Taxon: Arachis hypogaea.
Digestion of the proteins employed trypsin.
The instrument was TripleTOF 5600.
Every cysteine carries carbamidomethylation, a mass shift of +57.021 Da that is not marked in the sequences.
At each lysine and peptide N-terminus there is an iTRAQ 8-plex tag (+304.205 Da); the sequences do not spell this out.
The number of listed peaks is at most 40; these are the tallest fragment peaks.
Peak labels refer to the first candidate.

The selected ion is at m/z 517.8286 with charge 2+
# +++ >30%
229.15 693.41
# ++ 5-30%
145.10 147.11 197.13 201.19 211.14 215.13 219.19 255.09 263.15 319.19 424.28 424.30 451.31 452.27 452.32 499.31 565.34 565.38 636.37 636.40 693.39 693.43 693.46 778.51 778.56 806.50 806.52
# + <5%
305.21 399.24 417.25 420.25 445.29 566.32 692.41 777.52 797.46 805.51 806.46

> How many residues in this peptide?
7 amino acid residues.

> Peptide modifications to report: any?
No, none to report.

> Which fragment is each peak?
229.15 = y2 +PI, 452.27 = b1 +F, 636.40 = b3 +LA, 693.41 = b4 +G, 806.50 = b5 +L, 211.14 = y2-H2O, 424.28 = a1, 778.51 = a5

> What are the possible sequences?
FLAGLPI
Assignment confidence: 0.95

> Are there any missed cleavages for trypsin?
There are none.

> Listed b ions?
b1, b3, b4 and b5.

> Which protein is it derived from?
Carboxypeptidase (Ahy_A09g045940, A0A445BNG1), residues 504 to 510.